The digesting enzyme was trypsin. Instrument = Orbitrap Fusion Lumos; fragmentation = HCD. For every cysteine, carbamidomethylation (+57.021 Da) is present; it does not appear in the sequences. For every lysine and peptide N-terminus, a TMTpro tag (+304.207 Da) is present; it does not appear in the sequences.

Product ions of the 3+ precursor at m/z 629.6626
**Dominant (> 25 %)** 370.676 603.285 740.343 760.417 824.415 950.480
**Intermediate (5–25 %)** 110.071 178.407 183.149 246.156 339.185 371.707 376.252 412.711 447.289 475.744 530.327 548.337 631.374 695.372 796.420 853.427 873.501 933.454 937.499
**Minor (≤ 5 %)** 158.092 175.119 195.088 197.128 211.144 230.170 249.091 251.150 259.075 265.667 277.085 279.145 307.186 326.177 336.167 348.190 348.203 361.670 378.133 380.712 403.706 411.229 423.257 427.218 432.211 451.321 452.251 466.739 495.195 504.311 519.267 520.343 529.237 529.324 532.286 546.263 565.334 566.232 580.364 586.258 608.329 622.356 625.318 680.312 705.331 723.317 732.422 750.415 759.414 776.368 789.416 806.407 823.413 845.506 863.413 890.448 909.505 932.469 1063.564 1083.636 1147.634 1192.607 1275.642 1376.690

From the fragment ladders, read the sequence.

The precursor at m/z 629.6626 with charge 3+ has a neutral mass of 1885.966 Da.

y ladder, read from the C-terminal end, beginning with water plus a proton (19.018):
y1 175.119: +156.101 = R
y2 246.156: +71.037 = A
y? 546.263: +300.107 = a gap, perhaps H + Y, or N + W
y? 603.285: +57.022 = G
y? 740.343: +137.058 = H
y? 853.427: +113.084 = L/I
y? 950.480: +97.053 = P
y? 1063.564: +113.084 = L/I
y? 1192.607: +129.043 = E
Going from the last y ion to the whole peptide (MH+): 694.37 = an unresolved gap

b series (read from the N-terminus; start 1.007, a proton):
b1 376.252: +375.245 = A with the terminal +304.21
b2 447.289: +71.037 = A
b3 548.337: +101.048 = T
b4 695.372: +147.035 = M(+15.99)
b5 824.415: +129.043 = E
b6 937.499: +113.084 = L/I
b8 1147.634: +210.135 = a gap, perhaps L/I + P

The steps fix AATM[Oxidation]ELPLHG<gap 300.107>AR, where a mass stands for residues that they leave open. Leu and Ile weigh the same, so both are written L.

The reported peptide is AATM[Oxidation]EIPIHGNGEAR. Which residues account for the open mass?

300.107 Da is NGE, whose residues add up to 300.107.
Whole peptide: calculated 1885.964 Da, measured 1885.966.

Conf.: firm
Matched peaks: 950.480 is y9+ | 824.415 is b5+ | 740.343 is y7+ | 603.285 is y6+ | 370.676 is y7++ | 760.417 is b5-CH4SO+ | 548.337 is b3+ | 475.744 is y9++ | 530.327 is b3-H2O+ | 246.156 is y2+ | 937.499 is b6+ | 695.372 is b4+ | 110.071 is Imm-H | 873.501 is b6-CH4SO+ | 853.427 is y8+ | 447.289 is b2+ | 183.149 is int(IP-CO) | 376.252 is b1+ | 933.454 is y9-NH3+ | 631.374 is b4-CH4SO+ | 796.420 is a5+ | 277.085 is int(M[Oxidation]E) | 608.329 is prec-CH4SO+++ | 175.119 is y1+ | 546.263 is y5+ | 1063.564 is y10+ | 348.203 is int(PIH) | 723.317 is y7-NH3+ | 909.505 is a6+ | 532.286 is y10++ | 1192.607 is y11+ | 427.218 is y8++ | 932.469 is y9-H2O+ | 1083.636 is b8-CH4SO+ | 378.133 is int(TM[Oxidation]E) | 1147.634 is b8+ | 259.075 is int(M[Oxidation]E-H2O) | 195.088 is int(HG) | 1275.642 is y12-CH4SO+ | 586.258 is y6-NH3+ | 251.150 is int(IH) | 249.091 is int(TM[Oxidation]) | 520.343 is a3+ | 466.739 is y9-H2O++ | 529.237 is y5-NH3+ | 361.670 is y7-H2O++ | 806.407 is b5-H2O+ | 1376.690 is y13-CH4SO+ | 158.092 is y1-NH3+ | 211.144 is int(IP) | 519.267 is int(PIHGN)